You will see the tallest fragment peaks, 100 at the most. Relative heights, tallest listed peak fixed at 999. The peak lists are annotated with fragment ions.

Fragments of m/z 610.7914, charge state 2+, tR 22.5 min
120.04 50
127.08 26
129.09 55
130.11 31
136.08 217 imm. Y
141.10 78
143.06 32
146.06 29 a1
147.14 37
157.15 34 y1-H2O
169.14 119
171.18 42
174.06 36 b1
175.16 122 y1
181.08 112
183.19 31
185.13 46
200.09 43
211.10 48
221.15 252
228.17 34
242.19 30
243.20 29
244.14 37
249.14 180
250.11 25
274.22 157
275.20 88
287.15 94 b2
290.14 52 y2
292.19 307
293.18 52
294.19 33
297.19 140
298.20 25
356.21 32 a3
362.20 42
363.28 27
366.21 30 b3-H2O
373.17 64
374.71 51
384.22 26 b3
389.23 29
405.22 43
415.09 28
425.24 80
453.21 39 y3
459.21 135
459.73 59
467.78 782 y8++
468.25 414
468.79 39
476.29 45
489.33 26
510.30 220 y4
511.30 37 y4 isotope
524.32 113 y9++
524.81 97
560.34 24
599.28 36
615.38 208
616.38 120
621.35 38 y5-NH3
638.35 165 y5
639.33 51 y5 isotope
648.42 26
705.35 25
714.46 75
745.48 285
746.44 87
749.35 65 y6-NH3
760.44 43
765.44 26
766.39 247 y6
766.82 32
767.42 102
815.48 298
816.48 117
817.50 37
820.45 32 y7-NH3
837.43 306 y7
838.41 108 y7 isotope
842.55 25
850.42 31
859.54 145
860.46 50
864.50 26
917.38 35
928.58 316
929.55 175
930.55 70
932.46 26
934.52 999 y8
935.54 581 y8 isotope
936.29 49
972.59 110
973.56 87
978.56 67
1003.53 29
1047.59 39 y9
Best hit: [+42.0106]-MLPAQQGYDR (prob. 0.99)
Mods: acetylation on the N-terminus
Intensity explained: 42%
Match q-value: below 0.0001
Observed mass: 1219.568 Da
Residues whose order the peaks leave open: none

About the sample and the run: organism=Nitrosopumilus maritimus SCM1. The sample: strain: SCM1; material: whole cells; medium: trace metal clean medium with 1 mM ammonia. Proteins were digested with trypsin. Instrument used: Orbitrap Fusion. Fragment masses are of low resolution, good to about 0.5 m/z.